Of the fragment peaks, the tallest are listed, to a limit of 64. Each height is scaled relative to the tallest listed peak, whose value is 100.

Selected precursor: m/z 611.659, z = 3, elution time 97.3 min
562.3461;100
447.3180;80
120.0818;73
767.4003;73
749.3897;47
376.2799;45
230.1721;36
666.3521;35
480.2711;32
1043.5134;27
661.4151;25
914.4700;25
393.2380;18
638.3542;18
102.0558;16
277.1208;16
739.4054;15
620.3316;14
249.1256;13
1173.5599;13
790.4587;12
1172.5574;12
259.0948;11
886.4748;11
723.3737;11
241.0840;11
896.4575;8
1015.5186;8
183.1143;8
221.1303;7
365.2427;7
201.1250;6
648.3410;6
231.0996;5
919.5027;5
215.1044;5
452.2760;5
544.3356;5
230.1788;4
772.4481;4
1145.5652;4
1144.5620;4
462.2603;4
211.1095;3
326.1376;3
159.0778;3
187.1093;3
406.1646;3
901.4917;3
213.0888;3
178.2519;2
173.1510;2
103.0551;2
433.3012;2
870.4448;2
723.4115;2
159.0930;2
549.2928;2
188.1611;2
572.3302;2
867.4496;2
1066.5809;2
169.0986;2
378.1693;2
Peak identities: [(376.2799, "y1 +K(tmt)"), (447.3180, "y2 +A"), (562.3461, "y3 +D"), (661.4151, "y4 +V"), (790.4587, "y5 +E"), (919.5027, "y6 +E"), (1066.5809, "y7 +F"), (393.2380, "b1 +(tmt)-Y"), (480.2711, "b2 +S"), (666.3521, "b3 +W"), (767.4003, "b4 +T"), (914.4700, "b5 +F"), (1043.5134, "b6 +E"), (1172.5574, "b7 +E"), (544.3356, "y3-H2O"), (772.4481, "y5-H2O"), (901.4917, "y6-H2O"), (462.2603, "b2-H2O"), (648.3410, "b3-H2O"), (749.3897, "b4-H2O"), (896.4575, "b5-H2O"), (365.2427, "a1"), (452.2760, "a2"), (638.3542, "a3"), (739.4054, "a4"), (886.4748, "a5"), (1015.5186, "a6"), (1144.5620, "a7"), (187.1093, "internal VD-CO"), (215.1044, "internal VD"), (221.1303, "internal TF-CO"), (231.0996, "internal EE-CO"), (241.0840, "internal EE-H2O"), (249.1256, "internal TF"), (259.0948, "internal EE"), (277.1208, "internal FE"), (378.1693, "internal TFE"), (406.1646, "internal FEE"), (102.0558, "E immonium"), (120.0818, "F immonium"), (159.0930, "W immonium"), (230.1721, "tag ion"), (1145.5652, "a7 isotope"), (1173.5599, "b7 isotope")]
Leading candidate: (tmt)-YSWTFEEVDAK(tmt) - 99%
PTMs: a TMT 6/10/11-plex tag on the N-terminus and a TMT 6/10/11-plex tag on K11; Elemental formula: C80[13C]8H127N15[15N]2O25; Calculated monoisotopic mass: 1831.9398 Da; Protein: Glutamate dehydrogenase (Dhaf_4852, B8G0B1); Organism: Desulfitobacterium hafniense; Precursor neutral mass: 1831.955 Da; Order not shown by the fragments: none

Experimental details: Material from Desulfitobacterium hafniense DCB-2 was analysed. Sample conditions: strain: DCB-2; material: cells; extract: OFF-Gel peptide fraction; fraction: 01. The enzyme used for digestion was trypsin. MS instrument: Orbitrap Fusion Lumos | fragmentation: HCD.